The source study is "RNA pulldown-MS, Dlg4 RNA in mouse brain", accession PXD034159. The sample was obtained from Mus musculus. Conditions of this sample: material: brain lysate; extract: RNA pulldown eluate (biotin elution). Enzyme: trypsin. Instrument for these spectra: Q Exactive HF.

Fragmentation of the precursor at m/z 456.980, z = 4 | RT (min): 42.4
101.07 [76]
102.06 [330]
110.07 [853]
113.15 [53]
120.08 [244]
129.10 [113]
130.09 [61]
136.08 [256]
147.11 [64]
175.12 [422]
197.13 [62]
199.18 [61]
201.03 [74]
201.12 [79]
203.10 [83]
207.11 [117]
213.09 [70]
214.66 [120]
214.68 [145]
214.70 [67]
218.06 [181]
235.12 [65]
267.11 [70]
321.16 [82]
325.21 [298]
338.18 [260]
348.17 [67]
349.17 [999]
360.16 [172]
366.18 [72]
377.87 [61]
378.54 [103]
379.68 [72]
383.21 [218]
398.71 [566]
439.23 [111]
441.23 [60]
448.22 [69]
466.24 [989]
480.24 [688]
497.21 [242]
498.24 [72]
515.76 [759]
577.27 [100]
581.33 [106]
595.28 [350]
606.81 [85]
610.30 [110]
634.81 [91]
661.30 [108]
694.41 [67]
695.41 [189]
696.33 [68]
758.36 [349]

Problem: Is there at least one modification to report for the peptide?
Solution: Modifications to report: none.

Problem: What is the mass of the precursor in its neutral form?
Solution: The m/z less the proton mass (1.00728), all multiplied by 4, is 1823.891 Da.

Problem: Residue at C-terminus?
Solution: Residue: arginine (R).

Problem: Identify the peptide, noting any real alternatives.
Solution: HEVPPHVYAVTEGAYR
Reliability: 0.99
Not ruled out: -

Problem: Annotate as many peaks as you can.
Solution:
  102.06 immonium E
  110.07 immonium H
  136.08 immonium Y
  175.12 y1
  197.13 internal VP
  201.12 internal VT
  235.12 internal PH
  267.11 b2
  321.16 y2-NH3
  338.18 y2
  348.17 b3-H2O
  349.17 b6²⁺
  366.18 b3
  398.71 b7²⁺
  466.24 y4
  480.24 b8²⁺
  515.76 b9²⁺
  577.27 y5-H2O
  595.28 y5
  606.81 b11-H2O²⁺
  696.33 y6

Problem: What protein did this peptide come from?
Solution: Myosin-14 (Myh14, Q6URW6), residues 164 to 179.